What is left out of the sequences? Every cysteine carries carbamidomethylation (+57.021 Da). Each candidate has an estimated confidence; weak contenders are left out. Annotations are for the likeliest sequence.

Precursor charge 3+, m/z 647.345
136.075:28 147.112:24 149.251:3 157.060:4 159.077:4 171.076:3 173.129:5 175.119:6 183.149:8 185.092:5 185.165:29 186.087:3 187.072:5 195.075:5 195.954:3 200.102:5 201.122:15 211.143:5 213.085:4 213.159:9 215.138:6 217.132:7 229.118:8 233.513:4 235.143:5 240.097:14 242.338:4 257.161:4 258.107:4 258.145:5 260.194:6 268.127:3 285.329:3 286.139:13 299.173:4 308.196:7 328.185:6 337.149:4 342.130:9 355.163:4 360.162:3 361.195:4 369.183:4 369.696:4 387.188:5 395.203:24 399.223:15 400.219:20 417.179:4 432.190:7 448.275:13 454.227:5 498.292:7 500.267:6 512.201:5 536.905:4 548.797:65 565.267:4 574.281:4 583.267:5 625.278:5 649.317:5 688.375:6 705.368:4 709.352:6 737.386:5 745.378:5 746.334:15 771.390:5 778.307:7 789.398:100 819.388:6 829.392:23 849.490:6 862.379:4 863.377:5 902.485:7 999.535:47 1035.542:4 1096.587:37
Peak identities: y1 +K = 147.112, y2 +L = 260.194, y4 +ST = 448.275, y7 +PED = 789.398, y7^2+ = 395.203, y8 +L = 902.485, y9 +P = 999.535, y9^2+ = 500.267, y10 +P = 1096.587, y10^2+ = 548.797, b2 +LV = 213.159, b3 +D = 328.185, b4 +A = 399.223, b5 +V = 498.292, y7-18 = 771.390, a2 = 185.165, SA internal = 159.077, VT-28 internal = 173.129, PL-28 internal = 183.149, DA internal = 187.072, VT internal = 201.122, PL internal = 211.143, TL internal = 215.138, VDA internal = 286.139, PPL internal = 308.196, PED internal = 342.130, DAVT internal = 387.188, PPLPED internal = 649.317
Match: LVDAVTSSAPPLPEDSTLK
Confidence: 99%
Formula: C85H142N20O31 | Intensity explained: 60% | Bond coverage: 11 of 18 | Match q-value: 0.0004 | Protein: Band 4.1-like protein 5 (Epb41l5, Q8BGS1) | Position in protein: 704-722 | Species: Mus musculus | Observed mass: 1939.013 Da | Residues the ladder does not order: L1-V2, T6-A9, P13-D15, S16-T17

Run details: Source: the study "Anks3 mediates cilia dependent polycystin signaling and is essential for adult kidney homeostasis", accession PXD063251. Organism: Mus musculus. The sample: strain: Pkd1 flox/flox; Pax8rtTA; TetOCre; material: primary kidney cell culture; extract: anti-Anks3 immunoprecipitate, 75 kDa gel band. Peptides were produced with trypsin as the protease. The spectra were recorded on Q Exactive Plus.